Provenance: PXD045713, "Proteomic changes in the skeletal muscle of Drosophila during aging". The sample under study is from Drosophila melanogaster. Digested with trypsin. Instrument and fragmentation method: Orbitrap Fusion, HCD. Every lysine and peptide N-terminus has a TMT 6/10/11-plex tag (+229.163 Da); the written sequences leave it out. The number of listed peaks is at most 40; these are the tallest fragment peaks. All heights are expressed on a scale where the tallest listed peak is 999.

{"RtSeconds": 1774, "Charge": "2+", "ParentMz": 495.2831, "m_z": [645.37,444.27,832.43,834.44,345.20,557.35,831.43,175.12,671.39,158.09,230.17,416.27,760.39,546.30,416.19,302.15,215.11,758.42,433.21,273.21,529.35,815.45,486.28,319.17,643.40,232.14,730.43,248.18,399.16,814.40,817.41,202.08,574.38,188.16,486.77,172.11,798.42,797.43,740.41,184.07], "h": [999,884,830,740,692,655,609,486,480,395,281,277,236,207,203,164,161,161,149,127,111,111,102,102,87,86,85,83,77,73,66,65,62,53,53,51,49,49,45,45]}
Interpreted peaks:
- 645.37: y6
- 444.27: b2
- 345.20: b1
- 557.35: b3
- 175.12: y1
- 671.39: b4
- 158.09: y1-NH3
- 230.17: cleaved tag
- 416.27: a2
- 546.30: y5
- 416.19: y4-NH3
- 302.15: y3-NH3
- 215.11: y2-NH3
- 758.42: b5
- 433.21: y4
- 529.35: a3
- 815.45: b6
- 486.28: precursor-H2O²⁺
- 319.17: y3
- 643.40: a4
- 232.14: y2
- 730.43: a5
- 202.08: int. NS
- 486.77: precursor-NH3²⁺
- 798.42: b6-NH3
- 797.43: b6-H2O
- 740.41: b5-H2O
- 184.07: int. NS-H2O
Peptide candidates:
- DVINSGR: secure, 99%
PTMs: only the fixed ones
Monoisotopic mass: 988.5504 Da
Precursor error: +1.2 ppm
Explained intensity: 70%
Cleavages seen: 6 of 6
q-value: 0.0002
Measured neutral mass: 988.552 Da